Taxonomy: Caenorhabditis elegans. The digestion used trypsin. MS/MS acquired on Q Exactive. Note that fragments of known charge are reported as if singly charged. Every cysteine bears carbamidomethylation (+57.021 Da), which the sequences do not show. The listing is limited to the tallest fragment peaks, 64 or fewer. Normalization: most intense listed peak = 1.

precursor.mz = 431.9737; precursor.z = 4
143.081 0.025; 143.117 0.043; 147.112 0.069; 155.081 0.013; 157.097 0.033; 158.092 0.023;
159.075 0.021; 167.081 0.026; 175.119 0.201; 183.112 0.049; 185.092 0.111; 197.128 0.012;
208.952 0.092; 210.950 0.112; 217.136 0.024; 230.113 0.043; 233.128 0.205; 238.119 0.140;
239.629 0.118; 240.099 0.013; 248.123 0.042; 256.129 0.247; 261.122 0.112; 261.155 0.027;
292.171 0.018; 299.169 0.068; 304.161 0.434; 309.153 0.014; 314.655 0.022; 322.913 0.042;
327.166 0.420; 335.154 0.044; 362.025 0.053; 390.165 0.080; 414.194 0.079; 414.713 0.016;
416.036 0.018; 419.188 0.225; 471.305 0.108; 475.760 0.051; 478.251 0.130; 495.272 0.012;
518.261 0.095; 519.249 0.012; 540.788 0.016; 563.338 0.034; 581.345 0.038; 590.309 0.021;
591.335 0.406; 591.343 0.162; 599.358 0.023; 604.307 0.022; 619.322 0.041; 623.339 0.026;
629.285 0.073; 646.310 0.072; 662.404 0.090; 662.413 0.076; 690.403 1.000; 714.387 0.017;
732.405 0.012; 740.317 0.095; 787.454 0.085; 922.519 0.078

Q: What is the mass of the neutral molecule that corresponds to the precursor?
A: 1723.866 Da, i.e. (m/z − 1.00728) × 4.

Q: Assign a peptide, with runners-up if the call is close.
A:
1. RSPHLVPYEQVDER [very strong, 99%]

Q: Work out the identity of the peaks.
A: int. SP-CO (157.097), y1-NH3 (158.092), int. SP-H2O (167.081), y1 (175.119), int. SP (185.092), int. VP (197.128), int. PY-CO (233.128), b4^2+ (239.629), int. PY (261.122), y2 (304.161), y5-H2O^2+ (314.655), int. PYE (390.165), y3 (419.188), b8^2+ (475.760), b4 (478.251), y4 (518.261), a5 (563.338), b5 (591.335), b10^2+ (604.307), y5-NH3 (629.285), y5 (646.310), a6 (662.404), b6 (690.403), b7 (787.454)

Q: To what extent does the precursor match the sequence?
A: Theory gives m/z 431.9733; the error is then +0.9 ppm.